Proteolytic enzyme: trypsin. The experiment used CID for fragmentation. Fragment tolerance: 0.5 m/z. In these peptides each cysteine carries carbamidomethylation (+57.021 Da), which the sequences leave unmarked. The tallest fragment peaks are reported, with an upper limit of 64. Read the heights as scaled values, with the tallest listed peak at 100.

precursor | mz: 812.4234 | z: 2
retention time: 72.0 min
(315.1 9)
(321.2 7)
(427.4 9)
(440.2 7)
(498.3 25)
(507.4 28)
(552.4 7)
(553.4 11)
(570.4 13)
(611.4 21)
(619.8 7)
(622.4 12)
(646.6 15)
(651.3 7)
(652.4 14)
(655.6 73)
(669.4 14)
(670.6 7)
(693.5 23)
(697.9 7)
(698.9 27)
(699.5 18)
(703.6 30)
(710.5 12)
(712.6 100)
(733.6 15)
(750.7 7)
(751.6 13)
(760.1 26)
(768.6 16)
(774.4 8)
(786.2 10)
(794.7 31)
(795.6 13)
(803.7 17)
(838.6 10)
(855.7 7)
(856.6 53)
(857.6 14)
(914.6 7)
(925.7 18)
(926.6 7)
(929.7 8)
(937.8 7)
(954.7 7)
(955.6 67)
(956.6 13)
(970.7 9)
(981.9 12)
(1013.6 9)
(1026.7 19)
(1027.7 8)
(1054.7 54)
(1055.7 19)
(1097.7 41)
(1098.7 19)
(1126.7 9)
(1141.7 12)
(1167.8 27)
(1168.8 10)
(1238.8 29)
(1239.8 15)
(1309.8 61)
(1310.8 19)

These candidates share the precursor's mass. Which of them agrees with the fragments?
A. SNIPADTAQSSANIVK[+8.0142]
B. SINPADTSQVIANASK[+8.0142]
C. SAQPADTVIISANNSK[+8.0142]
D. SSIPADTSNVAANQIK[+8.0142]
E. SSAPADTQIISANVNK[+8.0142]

Answer: B (SINPADTSQVIANASK[+8.0142]).

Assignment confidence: very strong, 99%
Labelled peaks: y4 427.4 | y5 498.3 | y6 611.4 | y7 710.5 | y8 838.6 | y9 925.7 | y10 1026.7 | y11 1141.7 | y13 1309.8 | y13²⁺ 655.6 | y14²⁺ 712.6 | b3 315.1 | b7 699.5 | b9 914.6 | b10 1013.6 | b11 1126.7 | y7-NH3 693.5 | y14-H2O²⁺ 703.6 | a6 570.4 | p-H2O²⁺ 803.7 | y9 13C 926.6 | y10 13C 1027.7 | y13 13C 1310.8